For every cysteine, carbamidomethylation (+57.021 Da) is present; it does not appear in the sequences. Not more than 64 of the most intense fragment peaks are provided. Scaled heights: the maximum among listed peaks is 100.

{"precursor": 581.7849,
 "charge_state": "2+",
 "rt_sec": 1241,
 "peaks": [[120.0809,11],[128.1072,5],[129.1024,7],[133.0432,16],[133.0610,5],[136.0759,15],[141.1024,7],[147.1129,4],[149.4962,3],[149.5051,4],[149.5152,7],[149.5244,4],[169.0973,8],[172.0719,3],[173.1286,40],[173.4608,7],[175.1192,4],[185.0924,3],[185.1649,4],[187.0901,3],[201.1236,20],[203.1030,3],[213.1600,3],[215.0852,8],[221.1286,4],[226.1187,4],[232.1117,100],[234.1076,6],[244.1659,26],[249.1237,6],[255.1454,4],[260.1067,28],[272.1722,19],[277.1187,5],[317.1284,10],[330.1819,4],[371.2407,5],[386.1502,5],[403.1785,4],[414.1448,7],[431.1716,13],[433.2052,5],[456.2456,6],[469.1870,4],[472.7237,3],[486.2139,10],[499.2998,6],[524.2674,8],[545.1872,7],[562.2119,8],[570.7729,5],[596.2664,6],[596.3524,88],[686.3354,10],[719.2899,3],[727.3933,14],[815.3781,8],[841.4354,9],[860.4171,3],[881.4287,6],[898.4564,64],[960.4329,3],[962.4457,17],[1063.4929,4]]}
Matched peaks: y1 at 147.1129, y2 at 244.1659, y4 at 456.2456, y6 at 686.3354, y7 at 815.3781, y8 at 962.4457, y9 at 1063.4929, b2 at 201.1236, y1-H2O at 129.1024, y8-H2O++ at 472.7237, b3-H2O at 330.1819, a2 at 173.1286, imm. F at 120.0809
What it could be:
#1 VTFETEPDPK, near certain
Modifications: none | Elemental formula: C52H79N11O19 | Precursor mass error: -0.1 ppm | Explained intensity: 22% | Bonds covered: 7 of 9 | Observed mass: 1161.555 Da | Order not shown by the fragments: T5-E6, P7-D8

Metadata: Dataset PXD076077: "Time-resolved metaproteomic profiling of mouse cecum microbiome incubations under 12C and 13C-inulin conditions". The peptides come from proteins digested with trypsin. Note that the data were acquired on Orbitrap Fusion with HCD fragmentation.